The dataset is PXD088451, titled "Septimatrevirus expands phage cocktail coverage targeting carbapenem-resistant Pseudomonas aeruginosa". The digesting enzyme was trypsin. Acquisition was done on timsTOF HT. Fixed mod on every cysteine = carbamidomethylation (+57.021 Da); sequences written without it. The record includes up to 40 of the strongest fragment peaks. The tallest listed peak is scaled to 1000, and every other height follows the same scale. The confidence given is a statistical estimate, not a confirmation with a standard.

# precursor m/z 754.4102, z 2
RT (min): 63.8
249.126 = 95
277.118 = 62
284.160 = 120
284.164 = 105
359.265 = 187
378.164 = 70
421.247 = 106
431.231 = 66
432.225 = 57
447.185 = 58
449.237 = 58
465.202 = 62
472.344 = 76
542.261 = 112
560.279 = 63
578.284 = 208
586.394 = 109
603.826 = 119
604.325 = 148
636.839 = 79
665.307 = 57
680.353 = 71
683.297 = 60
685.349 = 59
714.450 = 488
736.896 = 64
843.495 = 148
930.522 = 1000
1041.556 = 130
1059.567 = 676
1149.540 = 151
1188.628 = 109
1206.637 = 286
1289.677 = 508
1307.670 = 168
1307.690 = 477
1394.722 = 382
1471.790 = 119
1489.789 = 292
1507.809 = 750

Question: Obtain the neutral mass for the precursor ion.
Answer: Neutral mass: 1506.806 Da; formula: (m/z − 1.00728) × 2.

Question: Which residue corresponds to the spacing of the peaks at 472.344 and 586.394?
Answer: Gap of 114.050 observed, consistent with residue mass 114.043 for asparagine (N).

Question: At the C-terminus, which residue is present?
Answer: The residue is lysine (K).

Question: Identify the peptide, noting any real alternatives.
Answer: ISTFESEQNLLVK
Match probability: 99%

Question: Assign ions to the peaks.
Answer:
m/z 277.118: internal-FE
m/z 284.160: b3-H2O+
m/z 359.265: y3+
m/z 378.164: internal-TFE
m/z 421.247: a4+
m/z 431.231: b4-H2O+
m/z 449.237: b4+
m/z 472.344: y4+
m/z 560.279: b5-H2O+
m/z 578.284: b5+
m/z 586.394: y5+
m/z 603.826: y10++
m/z 604.325: y10++ iso1
m/z 665.307: b6+
m/z 714.450: y6+
m/z 843.495: y7+
m/z 930.522: y8+
m/z 1041.556: y9-H2O+
m/z 1059.567: y9+
m/z 1149.540: b10+
m/z 1188.628: y10-H2O+
m/z 1206.637: y10+
m/z 1289.677: y11-H2O+
m/z 1307.690: y11+
m/z 1394.722: y12+
m/z 1507.809: prec+

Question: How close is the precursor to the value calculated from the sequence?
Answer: The expected m/z is 754.4038, making the error +8.5 ppm.

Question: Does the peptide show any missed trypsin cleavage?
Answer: There are none.

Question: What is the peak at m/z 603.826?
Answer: The ion y10++ accounts for m/z 603.826: the last 10 residues (FESEQNLLVK), charge 2+.